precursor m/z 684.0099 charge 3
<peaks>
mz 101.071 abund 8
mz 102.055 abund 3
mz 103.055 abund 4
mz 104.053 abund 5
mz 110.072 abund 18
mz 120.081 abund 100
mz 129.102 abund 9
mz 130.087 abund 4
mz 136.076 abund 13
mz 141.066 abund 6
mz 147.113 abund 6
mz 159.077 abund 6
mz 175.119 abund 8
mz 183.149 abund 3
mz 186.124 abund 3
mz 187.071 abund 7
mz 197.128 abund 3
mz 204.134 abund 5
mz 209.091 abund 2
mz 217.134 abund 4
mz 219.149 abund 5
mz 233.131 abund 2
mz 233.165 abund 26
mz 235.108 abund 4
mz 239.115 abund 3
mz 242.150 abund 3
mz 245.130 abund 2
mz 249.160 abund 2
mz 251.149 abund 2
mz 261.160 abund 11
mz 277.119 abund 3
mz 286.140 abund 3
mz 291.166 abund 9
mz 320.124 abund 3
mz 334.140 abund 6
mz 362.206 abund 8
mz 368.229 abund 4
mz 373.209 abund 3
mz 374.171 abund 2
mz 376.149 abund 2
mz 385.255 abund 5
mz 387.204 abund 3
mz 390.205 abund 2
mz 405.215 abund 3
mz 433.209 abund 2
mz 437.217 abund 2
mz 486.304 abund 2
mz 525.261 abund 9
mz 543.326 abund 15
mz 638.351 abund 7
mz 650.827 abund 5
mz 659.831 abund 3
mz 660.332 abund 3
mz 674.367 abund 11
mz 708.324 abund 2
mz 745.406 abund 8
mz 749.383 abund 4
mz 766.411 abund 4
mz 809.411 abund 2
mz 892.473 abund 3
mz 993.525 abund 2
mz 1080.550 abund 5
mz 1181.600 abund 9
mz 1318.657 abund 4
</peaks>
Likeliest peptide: ADFVDAIHTSTFAMGTPIR
Assignment confidence: confident, 99%
Modified residues: none
Chemical formula: C91H140N24O28S
Monoisotopic mass: 2048.9990 Da
Precursor error: +4.3 ppm
Explained intensity: 58%
Specificity: one end was not made by the enzyme
Labelled peaks:
<peaks>
mz 101.071 abund 8 [n/a]
mz 102.055 abund 3 [n/a]
mz 103.055 abund 4 [n/a]
mz 104.053 abund 5 [immonium M]
mz 110.072 abund 18 [immonium H]
mz 120.081 abund 100 [immonium F]
mz 129.102 abund 9 [n/a]
mz 130.087 abund 4 [n/a]
mz 136.076 abund 13 [n/a]
mz 141.066 abund 6 [n/a]
mz 147.113 abund 6 [n/a]
mz 159.077 abund 6 [a2]
mz 175.119 abund 8 [y1]
mz 183.149 abund 3 [n/a]
mz 186.124 abund 3 [n/a]
mz 187.071 abund 7 [b2]
mz 197.128 abund 3 [n/a]
mz 204.134 abund 5 [n/a]
mz 209.091 abund 2 [n/a]
mz 217.134 abund 4 [n/a]
mz 219.149 abund 5 [n/a]
mz 233.131 abund 2 [n/a]
mz 233.165 abund 26 [n/a]
mz 235.108 abund 4 [n/a]
mz 239.115 abund 3 [internal HT]
mz 242.150 abund 3 [n/a]
mz 245.130 abund 2 [n/a]
mz 249.160 abund 2 [n/a]
mz 251.149 abund 2 [internal IH]
mz 261.160 abund 11 [n/a]
mz 277.119 abund 3 [n/a]
mz 286.140 abund 3 [internal VDA]
mz 291.166 abund 9 [n/a]
mz 320.124 abund 3 [n/a]
mz 334.140 abund 6 [b3]
mz 362.206 abund 8 [n/a]
mz 368.229 abund 4 [y3-NH3]
mz 373.209 abund 3 [y7++]
mz 374.171 abund 2 [n/a]
mz 376.149 abund 2 [n/a]
mz 385.255 abund 5 [y3]
mz 387.204 abund 3 [n/a]
mz 390.205 abund 2 [n/a]
mz 405.215 abund 3 [a4]
mz 433.209 abund 2 [b4]
mz 437.217 abund 2 [internal DAIH]
mz 486.304 abund 2 [y4]
mz 525.261 abund 9 [n/a]
mz 543.326 abund 15 [y5]
mz 638.351 abund 7 [n/a]
mz 650.827 abund 5 [y12-H2O++]
mz 659.831 abund 3 [y12++]
mz 660.332 abund 3 [y18+++]
mz 674.367 abund 11 [y6]
mz 708.324 abund 2 [n/a]
mz 745.406 abund 8 [y7]
mz 749.383 abund 4 [n/a]
mz 766.411 abund 4 [n/a]
mz 809.411 abund 2 [y15++]
mz 892.473 abund 3 [y8]
mz 993.525 abund 2 [y9]
mz 1080.550 abund 5 [y10]
mz 1181.600 abund 9 [y11]
mz 1318.657 abund 4 [y12]
</peaks>

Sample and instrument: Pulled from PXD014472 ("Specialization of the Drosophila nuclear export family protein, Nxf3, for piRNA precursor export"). Material from Drosophila melanogaster was analysed. Conditions of this sample: strain: w1118; material: ovary; genotype: wild type (control); time: 3-5 days old; treatment: Nxf3 immunoprecipitation; extract: anti-Nxf3 immunoprecipitate, on-bead trypsin digest. Digest: trypsin. Mass spectrometer Q Exactive HF, fragmentation HCD.